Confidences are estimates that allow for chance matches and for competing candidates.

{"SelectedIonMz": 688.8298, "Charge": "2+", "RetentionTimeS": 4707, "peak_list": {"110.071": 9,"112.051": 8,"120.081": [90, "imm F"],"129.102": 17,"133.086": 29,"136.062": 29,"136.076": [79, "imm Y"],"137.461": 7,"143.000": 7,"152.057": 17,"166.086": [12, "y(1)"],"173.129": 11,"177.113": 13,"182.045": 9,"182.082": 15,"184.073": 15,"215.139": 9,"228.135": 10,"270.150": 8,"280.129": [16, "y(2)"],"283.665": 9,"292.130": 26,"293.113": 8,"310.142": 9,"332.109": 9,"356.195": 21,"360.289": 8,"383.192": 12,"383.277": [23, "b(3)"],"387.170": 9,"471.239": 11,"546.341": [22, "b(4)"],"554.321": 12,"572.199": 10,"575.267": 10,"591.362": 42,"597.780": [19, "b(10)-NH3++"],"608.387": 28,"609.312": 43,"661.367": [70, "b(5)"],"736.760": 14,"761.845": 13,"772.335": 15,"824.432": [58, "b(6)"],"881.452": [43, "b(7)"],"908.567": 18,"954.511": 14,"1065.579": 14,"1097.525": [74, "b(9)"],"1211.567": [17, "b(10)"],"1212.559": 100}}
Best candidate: RIIYDYGTDNF (prob. 0.99)
Molecular formula: C63H89N15O20; Monoisotopic mass: 1375.6408 Da; Precursor mass error: +3.1 ppm; Intensity explained: 44%; Backbone bonds with an ion: 7 of 10; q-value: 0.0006

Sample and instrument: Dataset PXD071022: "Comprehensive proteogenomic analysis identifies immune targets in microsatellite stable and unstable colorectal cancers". The biological source of the sample is Homo sapiens. Sample details: material: primary tumor tissue (colon); clinical group: gastrointestinal stromal tumor; extract: HLA class I peptides (W6/32 immunoprecipitation). Peptides analyzed as is, no protease digest. Spectra were acquired on Orbitrap Ascend.